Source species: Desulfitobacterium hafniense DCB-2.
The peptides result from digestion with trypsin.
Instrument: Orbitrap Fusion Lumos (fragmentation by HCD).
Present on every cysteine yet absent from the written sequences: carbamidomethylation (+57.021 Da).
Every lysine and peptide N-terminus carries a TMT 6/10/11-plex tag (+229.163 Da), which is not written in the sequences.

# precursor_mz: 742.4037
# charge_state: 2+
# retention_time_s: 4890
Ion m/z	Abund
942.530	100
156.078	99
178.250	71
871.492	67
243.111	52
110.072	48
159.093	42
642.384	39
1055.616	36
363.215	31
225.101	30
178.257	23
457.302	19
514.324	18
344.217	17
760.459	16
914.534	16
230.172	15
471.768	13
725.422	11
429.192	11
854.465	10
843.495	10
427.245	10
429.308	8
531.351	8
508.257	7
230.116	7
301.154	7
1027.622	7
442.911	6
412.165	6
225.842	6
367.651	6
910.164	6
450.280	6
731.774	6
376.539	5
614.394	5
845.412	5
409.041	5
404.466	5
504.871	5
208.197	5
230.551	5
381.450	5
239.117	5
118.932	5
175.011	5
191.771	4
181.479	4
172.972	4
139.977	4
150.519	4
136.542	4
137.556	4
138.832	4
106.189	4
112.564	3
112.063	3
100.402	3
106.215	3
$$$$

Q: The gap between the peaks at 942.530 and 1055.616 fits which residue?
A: gap=113.086; residue=leucine or isoleucine (L/I); residue mass=113.084

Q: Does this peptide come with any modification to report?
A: No, none.

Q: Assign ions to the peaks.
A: 156.078 y_1+ | 243.111 y_2+ | 429.192 y_3+ | 344.217 b_1+ | 457.302 b_2+ | 514.324 b_3+ | 642.384 b_4+ | 871.492 b_6+ | 942.530 b_7+ | 1055.616 b_8+ | 225.101 y_2-H2O+ | 725.422 b_5-H2O+ | 854.465 b_6-NH3+ | 429.308 a_2+ | 843.495 a_6+ | 914.534 a_7+ | 1027.622 a_8+ | 230.116 int(QT) | 301.154 int(TQA) | 110.072 immonium H | 159.093 immonium W | 230.172 intact tag

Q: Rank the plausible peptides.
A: NLGQTQAIWSH (99%)

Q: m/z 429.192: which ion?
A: m/z 429.192 is identified as y_3+, representing the last 3 residues (WSH), charge 1+.

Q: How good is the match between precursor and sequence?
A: theoretical_mz=742.3964; error=+9.9 ppm.